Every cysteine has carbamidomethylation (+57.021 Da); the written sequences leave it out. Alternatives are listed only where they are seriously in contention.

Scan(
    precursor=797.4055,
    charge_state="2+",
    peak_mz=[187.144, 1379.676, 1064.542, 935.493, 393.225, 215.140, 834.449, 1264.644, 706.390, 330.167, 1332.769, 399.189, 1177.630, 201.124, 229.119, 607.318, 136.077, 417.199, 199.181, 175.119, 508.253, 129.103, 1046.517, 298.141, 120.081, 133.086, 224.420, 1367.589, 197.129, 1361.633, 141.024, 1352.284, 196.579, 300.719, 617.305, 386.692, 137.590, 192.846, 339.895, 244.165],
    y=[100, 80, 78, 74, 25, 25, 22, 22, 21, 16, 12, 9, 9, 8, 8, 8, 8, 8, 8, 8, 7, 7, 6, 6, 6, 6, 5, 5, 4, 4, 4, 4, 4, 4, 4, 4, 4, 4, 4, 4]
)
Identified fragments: 175.119 is y1, 393.225 is y3, 508.253 is y4, 607.318 is y5, 706.390 is y6, 834.449 is y7, 935.493 is y8, 1064.542 is y9, 1177.630 is y10, 1264.644 is y11, 1379.676 is y12, 215.140 is b2, 330.167 is b3, 417.199 is b4, 197.129 is b2-H2O, 399.189 is b4-H2O, 187.144 is a2, 201.124 is int. SL, 229.119 is int. ID, 120.081 is F immonium
ID: TIDSLETQVVDAFR
Confidence in the match: 90%
Lower-ranked matches: none in contention
PTMs: none | Molecular formula: C69H112N18O25 | Theoretical neutral mass: 1592.8046 Da | Error: -5.1 ppm | Cleavages seen: 11 of 13 | Measured neutral mass: 1592.796 Da

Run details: Species of origin: Verticillium dahliae JR2. Experimental condition: strain: JR2; material: mycelium; medium: potato dextrose medium; time: 72 h growth; extract: GFP-Trap affinity pull-down. The peptides come from proteins digested with trypsin. Measured on Q Exactive HF. Charge deconvolution was applied to those fragments whose charge was readable.